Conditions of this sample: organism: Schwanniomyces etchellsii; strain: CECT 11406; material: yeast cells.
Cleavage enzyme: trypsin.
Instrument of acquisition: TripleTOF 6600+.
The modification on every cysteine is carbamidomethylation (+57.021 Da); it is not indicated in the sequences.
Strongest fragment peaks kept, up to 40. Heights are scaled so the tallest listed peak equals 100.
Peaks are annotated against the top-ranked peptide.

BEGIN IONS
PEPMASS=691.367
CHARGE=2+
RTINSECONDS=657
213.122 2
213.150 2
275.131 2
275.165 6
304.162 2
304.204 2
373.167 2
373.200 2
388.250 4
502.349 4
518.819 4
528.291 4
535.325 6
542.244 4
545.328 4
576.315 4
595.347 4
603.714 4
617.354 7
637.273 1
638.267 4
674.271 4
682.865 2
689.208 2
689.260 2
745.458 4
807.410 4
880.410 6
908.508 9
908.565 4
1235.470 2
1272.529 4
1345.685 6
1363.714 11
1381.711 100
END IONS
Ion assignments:
y5 617.354
y6 745.458
y7 908.508
y8^2 518.819
y9^2 576.315
b5 637.273
b7 880.410
parent-NH3^2 682.865
parent 1381.711
Best match: ETDKYKDLTLR
Certainty: 0.99
Other contenders: -
Molecular formula: C60H100N16O21
Share of listed intensity explained: 60%
Bonds covered: 6 of 10
Neutral mass: 1380.719 Da
Residues whose order the peaks leave open: E1-T2, L8-R11